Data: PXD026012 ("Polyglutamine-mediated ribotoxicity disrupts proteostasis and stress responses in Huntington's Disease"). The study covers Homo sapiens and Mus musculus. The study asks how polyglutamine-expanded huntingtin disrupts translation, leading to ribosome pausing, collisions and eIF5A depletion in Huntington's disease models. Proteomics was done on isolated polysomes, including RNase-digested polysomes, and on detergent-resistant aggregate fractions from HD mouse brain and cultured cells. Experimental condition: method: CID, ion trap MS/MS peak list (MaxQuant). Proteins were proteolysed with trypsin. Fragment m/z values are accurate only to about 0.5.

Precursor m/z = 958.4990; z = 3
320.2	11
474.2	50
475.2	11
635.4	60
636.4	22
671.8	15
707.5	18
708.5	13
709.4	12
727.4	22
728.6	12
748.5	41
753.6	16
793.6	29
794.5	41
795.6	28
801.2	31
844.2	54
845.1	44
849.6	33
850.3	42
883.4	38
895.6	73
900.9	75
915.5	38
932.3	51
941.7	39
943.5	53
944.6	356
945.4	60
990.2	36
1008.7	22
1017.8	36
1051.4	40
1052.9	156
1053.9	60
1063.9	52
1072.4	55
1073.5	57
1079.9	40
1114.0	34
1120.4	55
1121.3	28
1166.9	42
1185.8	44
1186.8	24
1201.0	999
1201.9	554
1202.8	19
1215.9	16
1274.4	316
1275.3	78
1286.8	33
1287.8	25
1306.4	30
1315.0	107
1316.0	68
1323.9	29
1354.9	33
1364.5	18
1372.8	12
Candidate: [Carbamyl]-NMGKPAQPALSREELEALFLPYDLK (confidence 20%); NMGK[Carbamyl]PAQPALSREELEALFLPYDLK (confidence 15%)
Positional isomers that this scan does not fully resolve.
Observed mass: 2872.475 Da
Fragment assignments, taking the likeliest candidate:
320.2	11 none
474.2	50 b4
475.2	11 b4 iso1
635.4	60 y5
636.4	22 y5 iso1
671.8	15 none
707.5	18 none
708.5	13 none
709.4	12 none
727.4	22 none
728.6	12 none
748.5	41 y6
753.6	16 none
793.6	29 none
794.5	41 none
795.6	28 none
801.2	31 none
844.2	54 none
845.1	44 none
849.6	33 b8-H2O
850.3	42 none
883.4	38 none
895.6	73 y7
900.9	75 none
915.5	38 none
932.3	51 none
941.7	39 none
943.5	53 none
944.6	356 none
945.4	60 none
990.2	36 b18++
1008.7	22 y8
1017.8	36 none
1051.4	40 none
1052.9	156 y18++
1053.9	60 none
1063.9	52 b19++
1072.4	55 none
1073.5	57 none
1079.9	40 none
1114.0	34 none
1120.4	55 none
1121.3	28 none
1166.9	42 none
1185.8	44 none
1186.8	24 none
1201.0	999 y21++
1201.9	554 none
1202.8	19 none
1215.9	16 none
1274.4	316 none
1275.3	78 none
1286.8	33 none
1287.8	25 none
1306.4	30 none
1315.0	107 none
1316.0	68 none
1323.9	29 none
1354.9	33 none
1364.5	18 none
1372.8	12 none